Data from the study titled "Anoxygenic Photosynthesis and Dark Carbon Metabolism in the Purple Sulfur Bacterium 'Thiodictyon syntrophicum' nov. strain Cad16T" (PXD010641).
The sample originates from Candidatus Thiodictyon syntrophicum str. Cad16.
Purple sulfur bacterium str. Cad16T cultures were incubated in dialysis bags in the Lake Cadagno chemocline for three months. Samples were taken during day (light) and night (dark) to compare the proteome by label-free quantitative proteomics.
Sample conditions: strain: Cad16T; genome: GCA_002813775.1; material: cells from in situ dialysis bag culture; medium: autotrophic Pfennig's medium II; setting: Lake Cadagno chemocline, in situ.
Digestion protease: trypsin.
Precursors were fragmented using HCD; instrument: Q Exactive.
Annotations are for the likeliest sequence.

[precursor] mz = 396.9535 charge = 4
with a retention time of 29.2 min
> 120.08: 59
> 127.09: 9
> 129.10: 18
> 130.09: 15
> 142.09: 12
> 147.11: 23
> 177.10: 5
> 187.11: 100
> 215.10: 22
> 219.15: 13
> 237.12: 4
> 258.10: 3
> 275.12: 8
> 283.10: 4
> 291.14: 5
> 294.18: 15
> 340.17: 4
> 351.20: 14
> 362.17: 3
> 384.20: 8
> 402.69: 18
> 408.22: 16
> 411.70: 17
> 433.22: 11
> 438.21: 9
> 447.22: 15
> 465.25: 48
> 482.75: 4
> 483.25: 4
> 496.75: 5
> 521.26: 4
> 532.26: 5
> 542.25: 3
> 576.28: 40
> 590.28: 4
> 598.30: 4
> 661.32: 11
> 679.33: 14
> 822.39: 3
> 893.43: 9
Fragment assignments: 147.11 is y1 +K, 294.18 is y2 +F, 351.20 is y3 +G, 408.22 is y4 +G, 465.25 is y5 +G, 215.10 is b2 +DV, 362.17 is b3 +F, 598.30 is b5 +VH, 822.39 is b7 +HS, 411.70 is b7^2, 893.43 is b8 +A, 447.22 is b8^2, 496.75 is b9^2 +V, 129.10 is y1-H2O, 130.09 is y1-NH3, 576.28 is y6-NH3, 402.69 is b7-H2O^2, 438.21 is b8-H2O^2, 187.11 is a2, 275.12 is HH internal, 384.20 is FVH internal, 521.26 is FVHH internal, 120.08 is F immonium
Top candidate: DVFVHHSAVQGGGFK
Estimated probability: 99%
Mods: none
Elemental formula: C72H105N21O20
Taxon: Candidatus Thiodictyon
Neutral mass: 1583.785 Da
Order not shown by the fragments: D1-V2, V4-H5, H6-S7